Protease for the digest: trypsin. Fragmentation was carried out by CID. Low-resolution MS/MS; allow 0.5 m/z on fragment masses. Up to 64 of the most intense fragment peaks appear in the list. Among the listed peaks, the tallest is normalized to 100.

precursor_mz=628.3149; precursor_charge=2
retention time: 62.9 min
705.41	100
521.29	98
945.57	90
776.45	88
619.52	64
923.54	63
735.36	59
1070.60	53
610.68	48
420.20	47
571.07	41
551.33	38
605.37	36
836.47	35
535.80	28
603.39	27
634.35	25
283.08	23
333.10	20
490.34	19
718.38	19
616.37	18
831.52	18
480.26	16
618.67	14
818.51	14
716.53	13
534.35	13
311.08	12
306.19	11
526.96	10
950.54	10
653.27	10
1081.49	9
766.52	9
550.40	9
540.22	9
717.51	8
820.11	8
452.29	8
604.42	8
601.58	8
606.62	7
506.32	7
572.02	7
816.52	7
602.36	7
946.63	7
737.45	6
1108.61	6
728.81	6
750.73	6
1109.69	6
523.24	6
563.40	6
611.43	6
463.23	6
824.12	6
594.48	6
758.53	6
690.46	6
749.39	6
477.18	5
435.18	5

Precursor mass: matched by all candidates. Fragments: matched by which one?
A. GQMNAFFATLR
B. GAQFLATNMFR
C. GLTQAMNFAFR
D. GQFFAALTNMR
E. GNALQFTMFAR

Answer D: GQFFAALTNMR.

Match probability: 99%
Ions assigned:
705.41	y(6)
521.29	y(4)
776.45	y(7)
619.52	p-H2O++
923.54	y(8)
735.36	b(7)
1070.60	y(9)
420.20	y(3)
551.33	b(5)
836.47	b(8)
535.80	y(9)++
634.35	y(5)
333.10	b(3)
718.38	b(7)-NH3
616.37	y(5)-H2O
480.26	b(4)
818.51	b(8)-H2O
534.35	b(5)-NH3
306.19	y(2)
526.96	y(9)-H2O++
950.54	b(9)
1081.49	b(10)
452.29	a(4)
523.24	a(5)
463.23	b(4)-NH3
758.53	y(7)-H2O